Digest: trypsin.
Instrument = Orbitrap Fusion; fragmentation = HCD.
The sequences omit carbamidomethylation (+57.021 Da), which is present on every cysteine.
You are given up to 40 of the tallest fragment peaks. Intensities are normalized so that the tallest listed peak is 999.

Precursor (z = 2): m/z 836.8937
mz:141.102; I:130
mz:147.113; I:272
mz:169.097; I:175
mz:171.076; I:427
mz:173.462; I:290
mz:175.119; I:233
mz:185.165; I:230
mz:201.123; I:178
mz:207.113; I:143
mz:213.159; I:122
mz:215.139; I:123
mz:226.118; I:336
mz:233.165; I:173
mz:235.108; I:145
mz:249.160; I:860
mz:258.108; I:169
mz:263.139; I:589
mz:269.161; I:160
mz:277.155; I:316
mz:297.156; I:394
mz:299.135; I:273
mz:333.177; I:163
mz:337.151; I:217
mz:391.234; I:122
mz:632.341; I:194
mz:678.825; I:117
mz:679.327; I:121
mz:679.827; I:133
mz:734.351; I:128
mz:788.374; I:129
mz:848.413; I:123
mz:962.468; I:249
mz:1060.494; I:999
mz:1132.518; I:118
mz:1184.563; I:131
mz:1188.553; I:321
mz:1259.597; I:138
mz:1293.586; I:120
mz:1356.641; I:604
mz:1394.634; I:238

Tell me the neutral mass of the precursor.
M = (m/z − 1.00728) × 2 = 1671.773 Da.

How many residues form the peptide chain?
16 amino acid residues.

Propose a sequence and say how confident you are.
1. STQPAGAPDTDWLADK	0.99

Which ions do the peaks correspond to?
{"y(1)": 147.113, "b(2)-H2O": 171.076, "int(PAG)": 226.118, "int(QPA)": 297.156, "b(3)-H2O": 299.135, "y(3)": 333.177, "y(5)": 632.341, "y(13)++": 678.825, "y(13)++ iso1": 679.327, "y(13)++ iso2": 679.827, "y(7)": 848.413, "y(9)": 1060.494, "y(11)": 1188.553, "y(12)": 1259.597, "y(13)": 1356.641}

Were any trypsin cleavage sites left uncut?
No site was missed.

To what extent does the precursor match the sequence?
The theoretical value, m/z 836.8943, yields a relative error of -0.7 ppm.

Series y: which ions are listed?
y1, y3, y5, y7, y9, y11, y12 and y13.

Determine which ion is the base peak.
Peak at m/z 1060.494, assigned y(9): the last 9 residues (PDTDWLADK), charge 1+.